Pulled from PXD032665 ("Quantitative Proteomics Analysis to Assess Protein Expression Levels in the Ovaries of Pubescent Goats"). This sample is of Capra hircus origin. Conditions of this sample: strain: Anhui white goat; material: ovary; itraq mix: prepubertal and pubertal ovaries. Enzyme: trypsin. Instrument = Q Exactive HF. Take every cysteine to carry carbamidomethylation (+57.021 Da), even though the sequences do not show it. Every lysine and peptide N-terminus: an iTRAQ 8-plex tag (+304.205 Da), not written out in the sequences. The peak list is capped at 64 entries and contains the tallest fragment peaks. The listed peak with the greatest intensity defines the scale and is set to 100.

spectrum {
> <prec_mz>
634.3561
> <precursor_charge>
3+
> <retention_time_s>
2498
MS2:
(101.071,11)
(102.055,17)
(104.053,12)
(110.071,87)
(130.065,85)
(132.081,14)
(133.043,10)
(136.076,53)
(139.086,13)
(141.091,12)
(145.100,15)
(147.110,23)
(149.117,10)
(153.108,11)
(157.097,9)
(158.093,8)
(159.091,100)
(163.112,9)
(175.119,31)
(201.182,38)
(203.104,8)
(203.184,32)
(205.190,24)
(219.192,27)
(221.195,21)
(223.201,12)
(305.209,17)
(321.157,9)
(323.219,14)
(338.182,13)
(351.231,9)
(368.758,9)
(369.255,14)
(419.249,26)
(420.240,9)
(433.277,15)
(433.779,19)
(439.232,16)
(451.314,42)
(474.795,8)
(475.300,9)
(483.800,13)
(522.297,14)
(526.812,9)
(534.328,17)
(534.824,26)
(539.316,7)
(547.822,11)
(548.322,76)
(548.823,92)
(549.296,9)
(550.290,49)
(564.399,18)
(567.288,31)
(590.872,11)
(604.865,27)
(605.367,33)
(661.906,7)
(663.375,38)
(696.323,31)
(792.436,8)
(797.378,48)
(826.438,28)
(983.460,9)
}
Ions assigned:
mz,ion
451.314,y1
564.399,y2
351.231,y3^2
419.249,b1
550.290,b2
663.375,b3
826.438,b4
522.297,a2
104.053,imm. M
110.071,imm. H
133.043,imm. C(cam)
136.076,imm. Y
305.209,tag ion
Putative IDs: {"NMIYITCHLK": 0.99}
Modified residues: only the fixed ones
Elemental formula: C71[13C]14H141N21[15N]2O21S2
Theoretical neutral mass: 1900.0524 Da
Error: -3.1 ppm
Matched intensity: 26%
Protein: Zona pellucida sperm-binding protein 3 (ZP3, A0A452FKU4)
Protein positions: 285-294
Precursor neutral mass: 1900.046 Da
Order not shown by the fragments: I5-C7